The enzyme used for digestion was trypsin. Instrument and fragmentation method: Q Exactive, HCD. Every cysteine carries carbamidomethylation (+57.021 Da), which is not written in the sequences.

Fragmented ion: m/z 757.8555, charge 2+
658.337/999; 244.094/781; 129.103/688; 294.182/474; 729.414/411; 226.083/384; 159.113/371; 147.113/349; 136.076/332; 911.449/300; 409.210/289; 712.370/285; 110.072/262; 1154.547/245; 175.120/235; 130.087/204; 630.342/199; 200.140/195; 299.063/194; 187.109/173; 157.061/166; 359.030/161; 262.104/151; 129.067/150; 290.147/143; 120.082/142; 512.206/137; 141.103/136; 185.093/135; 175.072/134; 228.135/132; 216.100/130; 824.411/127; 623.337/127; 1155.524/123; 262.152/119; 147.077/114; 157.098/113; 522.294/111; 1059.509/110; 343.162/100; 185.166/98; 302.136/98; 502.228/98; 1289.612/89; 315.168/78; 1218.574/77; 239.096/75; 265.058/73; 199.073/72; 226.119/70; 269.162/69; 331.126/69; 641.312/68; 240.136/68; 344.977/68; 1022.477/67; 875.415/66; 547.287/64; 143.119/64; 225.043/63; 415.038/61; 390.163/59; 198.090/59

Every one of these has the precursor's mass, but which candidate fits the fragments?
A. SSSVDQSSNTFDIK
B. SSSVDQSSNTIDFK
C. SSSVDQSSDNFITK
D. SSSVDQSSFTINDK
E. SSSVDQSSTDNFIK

The answer is B. Ion matches (b and y): 8 for A, 10 for B, 6 for C, 6 for D and 6 for E.

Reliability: 0.99
Interpreted peaks: immonium F (120.082), y_1-H2O+ (129.103), y_1-NH3+ (130.087), a_2+ (147.077), y_1+ (147.113), b_2-H2O+ (157.061), b_2+ (175.072), b_3-H2O+ (244.094), b_3+ (262.104), y_2+ (294.182), int. SVD (302.136), int. DQS (331.126), b_4-H2O+ (343.162), int. SSNT (390.163), y_3+ (409.210), y_4+ (522.294), y_5+ (623.337), y_7+ (824.411), y_8+ (911.449), y_9-NH3+ (1022.477), y_10+ (1154.547)